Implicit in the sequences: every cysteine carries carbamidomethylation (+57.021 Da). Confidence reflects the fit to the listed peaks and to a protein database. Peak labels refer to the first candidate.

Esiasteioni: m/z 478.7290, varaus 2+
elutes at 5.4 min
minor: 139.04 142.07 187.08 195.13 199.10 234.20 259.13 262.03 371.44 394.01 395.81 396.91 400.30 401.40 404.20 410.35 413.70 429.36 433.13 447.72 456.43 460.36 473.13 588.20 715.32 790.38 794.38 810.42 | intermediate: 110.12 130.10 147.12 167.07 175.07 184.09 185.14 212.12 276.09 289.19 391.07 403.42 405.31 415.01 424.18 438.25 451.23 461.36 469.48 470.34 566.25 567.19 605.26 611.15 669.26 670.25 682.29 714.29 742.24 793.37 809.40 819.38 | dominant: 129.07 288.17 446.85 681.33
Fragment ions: 175.07: y1+ | 288.17: y2+ | 566.25: y4+ | 681.33: y5+ | 809.40: y6+ | 276.09: b2+ | 391.07: b3+ | 669.26: b5+ | 259.13: b2-NH3+ | 567.19: y4+ M+1 | 670.25: b5+ M+1 | 682.29: y5+ M+1 | 810.42: y6+ M+1
Proposed peptide: M(+15.99)KDYDLR
Est. probability: 0.99
Other candidates: none
Calculated mass: 955.4433 Da; Error: +0.1 ppm; Matched intensity: 41%; Bond coverage: 5 of 6; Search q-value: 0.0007; Species: Homo sapiens; Order not fixed by the main ion series: Y4-D5

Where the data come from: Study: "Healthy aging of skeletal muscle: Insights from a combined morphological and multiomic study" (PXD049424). The sample is from Homo sapiens. Cleaved with trypsin. Spectra from Orbitrap Fusion Lumos, fragmentation method HCD. The fragment scans are low resolution (about ±0.5 m/z).